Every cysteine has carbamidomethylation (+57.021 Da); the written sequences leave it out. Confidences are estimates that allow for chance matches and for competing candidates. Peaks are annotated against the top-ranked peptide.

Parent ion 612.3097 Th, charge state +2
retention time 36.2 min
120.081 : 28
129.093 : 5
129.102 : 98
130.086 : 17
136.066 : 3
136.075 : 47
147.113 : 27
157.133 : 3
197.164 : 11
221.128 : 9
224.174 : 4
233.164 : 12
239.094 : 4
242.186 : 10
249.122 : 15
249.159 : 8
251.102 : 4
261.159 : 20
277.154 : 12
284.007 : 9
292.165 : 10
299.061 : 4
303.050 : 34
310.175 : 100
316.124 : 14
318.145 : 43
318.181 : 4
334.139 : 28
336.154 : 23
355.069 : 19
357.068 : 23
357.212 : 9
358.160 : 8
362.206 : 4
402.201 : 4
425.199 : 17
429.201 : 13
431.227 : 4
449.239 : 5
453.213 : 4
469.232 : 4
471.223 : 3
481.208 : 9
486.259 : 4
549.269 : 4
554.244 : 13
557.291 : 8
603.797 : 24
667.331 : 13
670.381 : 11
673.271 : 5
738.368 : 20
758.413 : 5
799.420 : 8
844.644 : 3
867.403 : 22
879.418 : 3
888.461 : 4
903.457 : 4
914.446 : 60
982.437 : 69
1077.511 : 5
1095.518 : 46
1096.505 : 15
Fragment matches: y(1) 147.113 | y(2) 310.175 | y(3) 425.199 | y(4) 554.244 | y(5) 667.331 | y(6) 738.368 | y(7) 867.403 | y(8) 982.437 | y(9) 1095.518 | b(2) 242.186 | b(3) 357.212 | b(4) 486.259 | b(5) 557.291 | b(6) 670.381 | b(7) 799.420 | b(8) 914.446 | b(9) 1077.511 | y(1)-H2O 129.102 | y(1)-NH3 130.086 | y(2)-H2O 292.165 | b(2)-H2O 224.174 | b(4)-NH3 469.232 | precursor-NH3++ 603.797 | int(LDE) 358.160 | immonium Y 136.075
Sequence: KLDEALEDYK, very high
Modifications: none | Calculated monoisotopic mass: 1222.6081 Da | Error: -2.7 ppm | Backbone bonds with an ion: 9 of 9 | Observed mass: 1222.605 Da

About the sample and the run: Sample organism: Homo sapiens. Tandem mass spectra were obtained by HCD.